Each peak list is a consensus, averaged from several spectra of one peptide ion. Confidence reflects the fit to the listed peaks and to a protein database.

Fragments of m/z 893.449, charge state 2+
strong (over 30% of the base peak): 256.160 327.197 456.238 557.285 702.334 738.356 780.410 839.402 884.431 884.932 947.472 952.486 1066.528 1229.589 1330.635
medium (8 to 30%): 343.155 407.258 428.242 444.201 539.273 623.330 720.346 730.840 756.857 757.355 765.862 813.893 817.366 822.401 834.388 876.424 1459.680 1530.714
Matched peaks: 407.26: y(3) +FLK, 623.33: y(5) +SE, 738.36: y(6) +D, 839.40: y(7) +T, 952.49: y(8) +L, 1066.53: y(9) +N, 1229.59: y(10) +Y, 1330.64: y(11) +T, 1459.68: y(12) +E, 1530.71: y(13) +A, 765.86: y(13)^2, 822.40: y(14)^2 +I, 256.16: b(3) +AAI, 327.20: b(4) +A, 456.24: b(5) +E, 557.29: b(6) +T, 720.35: b(7) +Y, 834.39: b(8) +N, 947.47: b(9) +L, 756.86: y(13)-H2O^2, 813.89: y(14)-NH3^2, 539.27: b(6)-H2O, 702.33: b(7)-H2O, 817.37: b(8)-NH3, 428.24: a(5), 884.43: precursor-H2O^2, 884.93: precursor-NH3^2, 444.20: int NLTD, 757.36: y(13)-H2O^2 isotope
Best match: AAIAETYNLTDSEFLK (confidence 99%)
Monoisotopic mass: 1784.8832 Da
Matched intensity: 90%
Bonds covered: 11 of 15
Order not shown by the fragments: S12-E13, F14-K16

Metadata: This one is from Zea mays. Method used for fragmentation: CID.